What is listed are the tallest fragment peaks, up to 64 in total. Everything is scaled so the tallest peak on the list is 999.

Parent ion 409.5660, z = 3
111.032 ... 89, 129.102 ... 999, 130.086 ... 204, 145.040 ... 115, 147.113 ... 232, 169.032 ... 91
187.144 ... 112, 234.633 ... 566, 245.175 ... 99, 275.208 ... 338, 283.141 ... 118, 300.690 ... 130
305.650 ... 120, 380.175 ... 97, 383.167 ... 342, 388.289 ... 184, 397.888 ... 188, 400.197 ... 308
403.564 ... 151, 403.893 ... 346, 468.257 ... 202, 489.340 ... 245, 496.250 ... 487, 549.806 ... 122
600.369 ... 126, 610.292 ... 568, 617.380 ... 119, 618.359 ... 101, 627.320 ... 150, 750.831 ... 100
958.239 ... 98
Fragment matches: y1 +K at 147.113, y2 +K at 275.208, y3 +L at 388.289, y4 +T at 489.340, y4++ at 245.175, b3 +(-17.03)-QDR at 383.167, b4 +L at 496.250, b5 +N at 610.292, b5++ at 305.650, y1-H2O at 129.102, y1-NH3 at 130.086, y5-NH3 at 600.369, y5-NH3++ at 300.690, a4 at 468.257, prec-H2O+++ at 403.564, prec-NH3+++ at 403.893
First choice: (-17.03)-QDRLNQTLKK 0.50; (-17.03)-QDRINQTIKK 0.50
Precursor neutral mass: 1225.676 Da

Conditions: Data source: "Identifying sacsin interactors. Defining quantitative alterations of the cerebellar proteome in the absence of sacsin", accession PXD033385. The study covers Homo sapiens and Mus musculus. Conditions of this sample: strain: C57BL/6; material: cerebellum; genotype: wild type; extract: whole tissue lysate (8 M urea); method: Orbitrap Exploris 480. Proteolytic enzyme: trypsin. The data were collected using HCD fragmentation.